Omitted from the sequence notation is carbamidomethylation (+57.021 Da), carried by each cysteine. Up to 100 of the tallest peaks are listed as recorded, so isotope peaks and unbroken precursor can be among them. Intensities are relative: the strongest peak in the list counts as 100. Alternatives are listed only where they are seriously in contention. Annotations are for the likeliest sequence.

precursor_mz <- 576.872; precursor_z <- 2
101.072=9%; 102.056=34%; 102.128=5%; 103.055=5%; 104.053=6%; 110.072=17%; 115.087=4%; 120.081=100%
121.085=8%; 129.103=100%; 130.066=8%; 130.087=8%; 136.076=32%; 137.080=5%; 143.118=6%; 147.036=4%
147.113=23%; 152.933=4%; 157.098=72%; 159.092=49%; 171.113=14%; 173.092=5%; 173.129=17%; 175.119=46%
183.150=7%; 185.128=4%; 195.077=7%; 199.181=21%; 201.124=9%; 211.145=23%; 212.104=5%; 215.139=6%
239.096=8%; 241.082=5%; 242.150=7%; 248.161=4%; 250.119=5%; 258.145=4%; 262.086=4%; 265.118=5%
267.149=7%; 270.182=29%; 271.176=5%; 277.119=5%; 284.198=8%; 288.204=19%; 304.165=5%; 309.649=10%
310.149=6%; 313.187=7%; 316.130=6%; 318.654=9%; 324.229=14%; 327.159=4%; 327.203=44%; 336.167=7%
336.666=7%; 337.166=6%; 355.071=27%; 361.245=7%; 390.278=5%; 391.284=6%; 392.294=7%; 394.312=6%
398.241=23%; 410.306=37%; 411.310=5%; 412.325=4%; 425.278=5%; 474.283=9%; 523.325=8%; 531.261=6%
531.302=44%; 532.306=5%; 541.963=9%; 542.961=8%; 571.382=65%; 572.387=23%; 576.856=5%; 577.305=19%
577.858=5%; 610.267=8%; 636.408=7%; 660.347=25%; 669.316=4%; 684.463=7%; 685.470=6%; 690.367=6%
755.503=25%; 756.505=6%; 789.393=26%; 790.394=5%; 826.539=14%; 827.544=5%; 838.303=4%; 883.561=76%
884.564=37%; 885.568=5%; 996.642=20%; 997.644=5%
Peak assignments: a1 (129.103) | y9 (883.561) | b1 (157.098) | y5 (571.382) | b3 (327.203) | y9 M+1 (884.564) | b2 (270.182) | y7 (755.503) | y1 (147.113) | b4 (398.241) | y5 M+1 (572.387) | y10 (996.642) | y8 (826.539) | internal-LPL (324.229) | y1-NH3 (130.087) | y6 (684.463) | y3 (361.245) | internal-LGAA (313.187) | internal-LGA (242.150) | y6 M+1 (685.470) | y7 M+1 (756.505) | y10 M+1 (997.644) | y8 M+1 (827.544) | internal-PLLT (425.278) | y9 M+2 (885.568) | y2 (248.161)
Top candidate: [Carbamyl]-LLGAALPLLTK, 99%
Molecular formula: C54H97N13O14 | Backbone bonds with an ion: 9 of 10 | Measured neutral mass: 1151.729 Da

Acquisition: Taxonomy: Homo sapiens. The sample: material: kidney tissue; method: LC-MS/MS, Q Exactive HF. Digestion: trypsin. Fragment ions were generated by HCD.